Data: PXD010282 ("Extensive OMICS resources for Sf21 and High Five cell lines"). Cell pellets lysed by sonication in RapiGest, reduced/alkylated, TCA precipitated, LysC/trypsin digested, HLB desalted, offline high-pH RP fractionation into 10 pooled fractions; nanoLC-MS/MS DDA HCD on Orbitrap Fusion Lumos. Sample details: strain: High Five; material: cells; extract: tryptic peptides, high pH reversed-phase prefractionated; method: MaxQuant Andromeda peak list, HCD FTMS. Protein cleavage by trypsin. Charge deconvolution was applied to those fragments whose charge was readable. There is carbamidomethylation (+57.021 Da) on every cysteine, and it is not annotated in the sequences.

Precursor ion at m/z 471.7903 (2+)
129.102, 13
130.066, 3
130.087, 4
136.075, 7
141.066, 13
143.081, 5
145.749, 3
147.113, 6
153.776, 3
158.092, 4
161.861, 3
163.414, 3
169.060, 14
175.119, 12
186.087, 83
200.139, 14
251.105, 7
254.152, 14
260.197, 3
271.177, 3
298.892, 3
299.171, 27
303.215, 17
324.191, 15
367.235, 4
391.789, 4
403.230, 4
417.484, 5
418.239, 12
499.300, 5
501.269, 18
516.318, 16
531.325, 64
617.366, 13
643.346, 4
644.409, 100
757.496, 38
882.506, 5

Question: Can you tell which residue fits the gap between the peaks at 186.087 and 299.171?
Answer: Taking the difference yields 113.084, in agreement with leucine or isoleucine (L/I), residue mass 113.084.

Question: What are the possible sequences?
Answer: ANILLDRK
Reliability: 0.99
Close rivals: none

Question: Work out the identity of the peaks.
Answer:
* 147.113 = y(1)
* 303.215 = y(2)
* 418.239 = y(3)
* 531.325 = y(4)
* 644.409 = y(5)
* 757.496 = y(6)
* 186.087 = b(2)
* 299.171 = b(3)
* 129.102 = y(1)-H2O
* 130.087 = y(1)-NH3
* 169.060 = b(2)-NH3
* 158.092 = a(2)
* 271.177 = a(3)